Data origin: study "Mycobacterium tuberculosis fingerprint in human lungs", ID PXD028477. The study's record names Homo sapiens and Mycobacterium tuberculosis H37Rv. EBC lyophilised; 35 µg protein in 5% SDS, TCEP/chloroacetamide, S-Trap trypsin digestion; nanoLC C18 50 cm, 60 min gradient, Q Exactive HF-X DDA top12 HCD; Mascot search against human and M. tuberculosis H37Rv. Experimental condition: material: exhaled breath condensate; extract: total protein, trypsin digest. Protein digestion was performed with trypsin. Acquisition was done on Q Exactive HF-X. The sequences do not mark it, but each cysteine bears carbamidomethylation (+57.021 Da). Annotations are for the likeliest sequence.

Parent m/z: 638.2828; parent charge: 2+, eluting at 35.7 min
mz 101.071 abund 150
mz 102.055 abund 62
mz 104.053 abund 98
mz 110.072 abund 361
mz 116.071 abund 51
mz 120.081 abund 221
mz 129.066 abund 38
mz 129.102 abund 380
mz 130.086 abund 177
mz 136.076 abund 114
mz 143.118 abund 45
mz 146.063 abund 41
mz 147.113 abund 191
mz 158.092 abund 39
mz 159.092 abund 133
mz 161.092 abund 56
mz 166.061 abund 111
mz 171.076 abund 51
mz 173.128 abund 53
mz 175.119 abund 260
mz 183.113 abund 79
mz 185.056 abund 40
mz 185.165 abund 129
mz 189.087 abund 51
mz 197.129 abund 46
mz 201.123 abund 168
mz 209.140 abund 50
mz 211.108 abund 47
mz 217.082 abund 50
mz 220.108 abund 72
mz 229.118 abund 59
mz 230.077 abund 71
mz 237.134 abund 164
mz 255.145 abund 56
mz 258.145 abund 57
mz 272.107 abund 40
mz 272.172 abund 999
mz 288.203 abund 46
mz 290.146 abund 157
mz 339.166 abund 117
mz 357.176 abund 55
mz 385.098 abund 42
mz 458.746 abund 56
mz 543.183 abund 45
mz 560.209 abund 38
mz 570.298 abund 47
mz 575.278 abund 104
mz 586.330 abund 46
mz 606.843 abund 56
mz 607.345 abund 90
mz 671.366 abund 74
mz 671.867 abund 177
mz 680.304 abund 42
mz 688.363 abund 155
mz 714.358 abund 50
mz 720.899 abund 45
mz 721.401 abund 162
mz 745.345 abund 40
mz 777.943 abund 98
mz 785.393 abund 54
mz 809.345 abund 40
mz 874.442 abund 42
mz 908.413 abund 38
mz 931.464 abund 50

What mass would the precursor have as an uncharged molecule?
1274.551 Da, from (m/z − 1.00728) × 2.

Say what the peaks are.
175.119: y(1) +R, 272.172: y(2) +P, 575.278: y(5) +TSD, 688.363: y(6) +L, 874.442: y(7) +W, 931.464: y(8) +G, 230.077: b(2) +DN, 158.092: y(1)-NH3, 255.145: y(2)-NH3, 385.098: b(4)-NH3, 159.092: imm(W)

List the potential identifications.
#1 DNDGWLTSDPR (99%)

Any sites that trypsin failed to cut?
Count: 0.